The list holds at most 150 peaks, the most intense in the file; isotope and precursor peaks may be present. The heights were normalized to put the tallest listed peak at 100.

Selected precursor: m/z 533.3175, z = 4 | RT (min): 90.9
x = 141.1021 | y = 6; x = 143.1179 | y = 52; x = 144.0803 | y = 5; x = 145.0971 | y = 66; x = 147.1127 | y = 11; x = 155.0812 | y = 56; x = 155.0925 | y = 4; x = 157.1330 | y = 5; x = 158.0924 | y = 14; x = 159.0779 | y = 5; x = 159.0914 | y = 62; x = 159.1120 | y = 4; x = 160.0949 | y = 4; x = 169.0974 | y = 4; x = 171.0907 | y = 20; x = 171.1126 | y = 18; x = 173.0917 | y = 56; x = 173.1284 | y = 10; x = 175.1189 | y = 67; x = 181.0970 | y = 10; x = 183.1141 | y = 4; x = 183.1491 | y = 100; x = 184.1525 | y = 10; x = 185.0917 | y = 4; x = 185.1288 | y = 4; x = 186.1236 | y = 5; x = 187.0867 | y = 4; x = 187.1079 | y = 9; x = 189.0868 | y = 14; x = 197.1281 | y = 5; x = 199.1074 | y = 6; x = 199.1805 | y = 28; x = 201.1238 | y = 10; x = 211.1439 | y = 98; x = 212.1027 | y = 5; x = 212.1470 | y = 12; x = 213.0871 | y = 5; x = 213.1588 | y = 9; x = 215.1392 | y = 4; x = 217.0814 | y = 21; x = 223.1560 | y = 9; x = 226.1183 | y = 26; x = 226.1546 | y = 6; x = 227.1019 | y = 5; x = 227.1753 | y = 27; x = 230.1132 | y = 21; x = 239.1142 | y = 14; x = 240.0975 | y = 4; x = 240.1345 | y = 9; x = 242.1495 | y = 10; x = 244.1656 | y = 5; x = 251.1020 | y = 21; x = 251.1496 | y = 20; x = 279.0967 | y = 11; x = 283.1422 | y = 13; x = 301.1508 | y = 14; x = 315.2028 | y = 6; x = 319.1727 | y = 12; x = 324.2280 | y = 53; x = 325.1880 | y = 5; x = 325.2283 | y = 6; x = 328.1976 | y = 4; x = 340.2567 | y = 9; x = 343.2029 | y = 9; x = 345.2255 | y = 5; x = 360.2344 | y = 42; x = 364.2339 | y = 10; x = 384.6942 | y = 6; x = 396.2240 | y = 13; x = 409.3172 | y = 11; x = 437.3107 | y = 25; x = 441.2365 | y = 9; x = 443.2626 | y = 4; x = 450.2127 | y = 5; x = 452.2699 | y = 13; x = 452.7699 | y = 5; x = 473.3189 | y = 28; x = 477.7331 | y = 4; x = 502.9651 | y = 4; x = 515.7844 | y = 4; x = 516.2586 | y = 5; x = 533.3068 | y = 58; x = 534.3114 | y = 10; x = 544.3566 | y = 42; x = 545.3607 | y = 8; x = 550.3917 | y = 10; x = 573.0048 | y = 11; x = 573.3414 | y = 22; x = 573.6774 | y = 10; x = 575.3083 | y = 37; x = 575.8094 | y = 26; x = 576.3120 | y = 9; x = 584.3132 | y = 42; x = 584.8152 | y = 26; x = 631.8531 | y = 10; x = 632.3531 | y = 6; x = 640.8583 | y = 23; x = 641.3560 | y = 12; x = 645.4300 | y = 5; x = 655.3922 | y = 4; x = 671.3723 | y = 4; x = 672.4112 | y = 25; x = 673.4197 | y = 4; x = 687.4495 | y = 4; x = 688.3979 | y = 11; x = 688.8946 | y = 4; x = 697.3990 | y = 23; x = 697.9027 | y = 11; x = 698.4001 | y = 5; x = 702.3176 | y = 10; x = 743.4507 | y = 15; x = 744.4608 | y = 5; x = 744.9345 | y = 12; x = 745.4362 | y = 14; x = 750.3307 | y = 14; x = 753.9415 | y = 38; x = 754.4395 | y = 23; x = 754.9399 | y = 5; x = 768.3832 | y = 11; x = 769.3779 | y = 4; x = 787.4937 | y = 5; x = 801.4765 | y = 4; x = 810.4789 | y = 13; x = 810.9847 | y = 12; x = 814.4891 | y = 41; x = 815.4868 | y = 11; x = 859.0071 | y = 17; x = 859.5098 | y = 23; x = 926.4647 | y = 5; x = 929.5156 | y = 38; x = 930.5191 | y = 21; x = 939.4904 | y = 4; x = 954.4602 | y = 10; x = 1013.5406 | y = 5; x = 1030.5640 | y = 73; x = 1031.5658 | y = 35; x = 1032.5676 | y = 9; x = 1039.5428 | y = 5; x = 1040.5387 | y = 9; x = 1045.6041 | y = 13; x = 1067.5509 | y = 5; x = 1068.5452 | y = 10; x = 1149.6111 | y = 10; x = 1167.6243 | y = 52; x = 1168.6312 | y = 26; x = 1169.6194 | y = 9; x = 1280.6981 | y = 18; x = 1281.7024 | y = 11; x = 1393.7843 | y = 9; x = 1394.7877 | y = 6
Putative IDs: {"ATAGLPLILLHTDAAQALGKR": "99%"}
Modified residues: none
Elemental formula: C95H164N28O27
Calculated mass: 2129.2321 Da
Mass error: +4.1 ppm
Share of listed intensity explained: 77%
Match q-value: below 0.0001
From protein: Selenocysteine lyase (SCLY, A0A3Q2HL22)
Location: 245-265
Organism: Equus caballus
Ions assigned: 175.1189 = y1 +R | 360.2344 = y3 +GK | 473.3189 = y4 +L | 544.3566 = y5 +A | 672.4112 = y6 +Q | 743.4507 = y7 +A | 814.4891 = y8 +A | 929.5156 = y9 +D | 1030.5640 = y10 +T | 515.7844 = y10²⁺ | 1167.6243 = y11 +H | 584.3132 = y11²⁺ | 1280.6981 = y12 +L | 640.8583 = y12²⁺ | 1393.7843 = y13 +L | 697.3990 = y13²⁺ | 753.9415 = y14²⁺ +I | 502.9651 = y14³⁺ | 810.4789 = y15²⁺ +L | 859.0071 = y16²⁺ +P | 573.0048 = y16³⁺ | 173.0917 = b2 +AT | 301.1508 = b4 +AG | 158.0924 = y1-NH3 | 655.3922 = y6-NH3 | 328.1976 = y6-NH3²⁺ | 1013.5406 = y10-NH3 | 1149.6111 = y11-H2O | 575.3083 = y11-H2O²⁺ | 631.8531 = y12-H2O²⁺ | 688.3979 = y13-H2O²⁺ | 744.9345 = y14-H2O²⁺ | 801.4765 = y15-H2O²⁺ | 155.0812 = b2-H2O | 226.1183 = b3-H2O | 283.1422 = b4-H2O | 396.2240 = b5-H2O | 145.0971 = a2 | 143.1179 = int. GL-CO | 157.1330 = int. AL-CO | 171.1126 = int. GL | 183.1491 = int. LP-CO | 185.1288 = int. AL | 186.1236 = int. GK | 189.0868 = int. TD-CO | 199.1805 = int. LI-CO | 211.1439 = int. LP | 212.1027 = int. TAG-H2O | 217.0814 = int. TD | 223.1560 = int. LH-CO | 227.1753 = int. LI | 230.1132 = int. TAG | 239.1142 = int. HT | 242.1495 = int. AGL | 251.1496 = int. LH | 324.2280 = int. LPL | 340.2567 = int. LIL | 364.2339 = int. LLH | 437.3107 = int. LPLI | 550.3917 = int. PLILL | 687.4495 = int. PLILLH | 184.1525 = int. LP-CO isotope | 212.1470 = int. LP isotope | 325.2283 = int. LPL isotope | 545.3607 = y5 isotope | 573.3414 = y16³⁺ isotope | 573.6774 = y16³⁺ 2nd isotope | 575.8094 = y11-H2O²⁺ isotope | 576.3120 = y11-H2O²⁺ 2nd isotope | 584.8152 = y11²⁺ isotope | 632.3531 = y12-H2O²⁺ isotope | 641.3560 = y12²⁺ isotope | 673.4197 = y6 isotope | 688.8946 = y13-H2O²⁺ isotope | 697.9027 = y13²⁺ isotope | 698.4001 = y13²⁺ 2nd isotope | 744.4608 = y7 isotope | 745.4362 = y14-H2O²⁺ isotope | 754.4395 = y14²⁺ isotope | 754.9399 = y14²⁺ 2nd isotope | 810.9847 = y15²⁺ isotope | 815.4868 = y8 isotope | 859.5098 = y16²⁺ isotope | 930.5191 = y9 isotope | 1031.5658 = y10 isotope | 1032.5676 = y10 2nd isotope | 1168.6312 = y11 isotope | 1281.7024 = y12 isotope | 1394.7877 = y13 isotope

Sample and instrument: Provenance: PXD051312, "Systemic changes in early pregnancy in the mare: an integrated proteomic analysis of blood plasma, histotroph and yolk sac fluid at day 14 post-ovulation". The sample was sourced from Equus caballus. The protease here was trypsin. Fragmentation method: HCD.